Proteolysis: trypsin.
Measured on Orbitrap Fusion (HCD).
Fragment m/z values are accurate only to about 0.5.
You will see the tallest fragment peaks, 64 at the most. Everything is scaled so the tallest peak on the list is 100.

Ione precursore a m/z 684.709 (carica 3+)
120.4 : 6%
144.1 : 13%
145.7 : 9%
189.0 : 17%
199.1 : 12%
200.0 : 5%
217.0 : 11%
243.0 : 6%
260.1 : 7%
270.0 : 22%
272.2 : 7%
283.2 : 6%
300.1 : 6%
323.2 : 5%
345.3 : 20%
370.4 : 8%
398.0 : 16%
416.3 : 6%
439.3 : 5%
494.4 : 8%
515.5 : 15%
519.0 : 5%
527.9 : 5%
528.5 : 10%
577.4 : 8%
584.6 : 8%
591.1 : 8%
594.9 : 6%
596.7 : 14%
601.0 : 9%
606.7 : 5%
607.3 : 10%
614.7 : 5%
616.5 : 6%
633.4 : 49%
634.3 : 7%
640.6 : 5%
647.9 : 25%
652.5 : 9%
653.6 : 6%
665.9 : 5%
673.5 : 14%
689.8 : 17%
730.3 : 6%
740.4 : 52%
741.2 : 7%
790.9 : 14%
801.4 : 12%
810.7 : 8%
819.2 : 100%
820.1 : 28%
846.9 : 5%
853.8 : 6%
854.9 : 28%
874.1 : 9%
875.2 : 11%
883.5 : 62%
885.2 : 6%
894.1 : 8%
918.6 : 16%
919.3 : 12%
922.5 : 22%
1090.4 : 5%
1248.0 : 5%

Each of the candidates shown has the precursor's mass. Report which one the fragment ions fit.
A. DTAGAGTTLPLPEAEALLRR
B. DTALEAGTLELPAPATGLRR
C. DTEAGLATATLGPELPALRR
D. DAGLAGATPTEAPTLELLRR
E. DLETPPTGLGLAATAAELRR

Best fit: A
Totals of matched b and y ions: 14 for A, 7 for B, 6 for C, 0 for D and 2 for E.

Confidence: near certain, 99%
Ions assigned:
189.0 → a2
199.1 → b2-H2O
217.0 → b2
260.1 → a3
270.0 → b3-H2O
345.3 → b4
398.0 → b5-H2O
416.3 → b5
527.9 → y9++
584.6 → y10++
633.4 → y11++
689.8 → y12++
740.4 → y13++
790.9 → y14++
819.2 → y15++
854.9 → y16++
874.1 → y17-H2O++
883.5 → y17++
885.2 → b10
918.6 → y18++